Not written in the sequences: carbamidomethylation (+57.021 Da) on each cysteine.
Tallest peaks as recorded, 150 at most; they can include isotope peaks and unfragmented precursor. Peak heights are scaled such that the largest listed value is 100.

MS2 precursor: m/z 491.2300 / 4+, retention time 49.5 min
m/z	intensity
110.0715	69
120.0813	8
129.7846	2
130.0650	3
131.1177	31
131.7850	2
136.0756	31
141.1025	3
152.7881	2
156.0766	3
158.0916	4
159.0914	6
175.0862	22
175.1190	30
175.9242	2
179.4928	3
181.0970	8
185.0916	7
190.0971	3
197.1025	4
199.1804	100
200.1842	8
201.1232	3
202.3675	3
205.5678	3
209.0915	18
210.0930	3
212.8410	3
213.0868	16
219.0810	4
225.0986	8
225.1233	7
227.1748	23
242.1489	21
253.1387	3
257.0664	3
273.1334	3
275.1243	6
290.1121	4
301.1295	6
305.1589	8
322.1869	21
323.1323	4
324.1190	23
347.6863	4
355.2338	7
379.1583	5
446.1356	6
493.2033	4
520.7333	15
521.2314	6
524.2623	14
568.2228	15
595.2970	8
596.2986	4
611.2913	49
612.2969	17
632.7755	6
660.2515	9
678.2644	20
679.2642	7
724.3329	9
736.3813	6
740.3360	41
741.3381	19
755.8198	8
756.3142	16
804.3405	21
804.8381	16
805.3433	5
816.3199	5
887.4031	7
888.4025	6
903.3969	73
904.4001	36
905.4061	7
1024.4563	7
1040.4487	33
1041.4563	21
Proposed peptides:
- LLQPDMSHHYESW[+15.9949]FR, fairly confident
Calculated monoisotopic mass: 1960.8890 Da | Precursor error: +1.0 ppm | Bonds covered: 11 of 14 | Source protein: Transcription factor Sp6 (SP6, Q3SY56) | Protein's organism: Homo sapiens | Residues the ladder does not order: D5-M6, S7-H8
Identified fragments: 110.0715 immonium H, 120.0813 immonium F, 136.0756 immonium Y, 158.0916 y1-NH3, 159.0914 immonium W, 175.1190 y1, 185.0916 PD-CO internal, 197.1025 SH-CO internal, 199.1804 a2, 200.1842 a2 isotope, 213.0868 PD internal, 219.0810 MS internal, 225.0986 SH internal, 227.1748 b2, 242.1489 LQ internal, 273.1334 HY-CO internal, 275.1243 HH internal, 290.1121 SW[+15.9949] internal, 301.1295 HY internal, 305.1589 y2-NH3, 322.1869 y2, 355.2338 b3, 520.7333 y7^2+, 521.2314 y7^2+ isotope, 524.2623 y3, 611.2913 y4, 612.2969 y4 isotope, 632.7755 y9^2+, 740.3360 y5, 741.3381 y5 isotope, 755.8198 y11^2+, 804.3405 y12^2+, 804.8381 y12^2+ isotope, 805.3433 y12^2+ 2nd isotope, 903.3969 y6, 904.4001 y6 isotope, 905.4061 y6 2nd isotope, 1040.4487 y7, 1041.4563 y7 isotope

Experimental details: Sample origin: Homo sapiens. Protein digestion was performed with trypsin. The fragmentation method was HCD.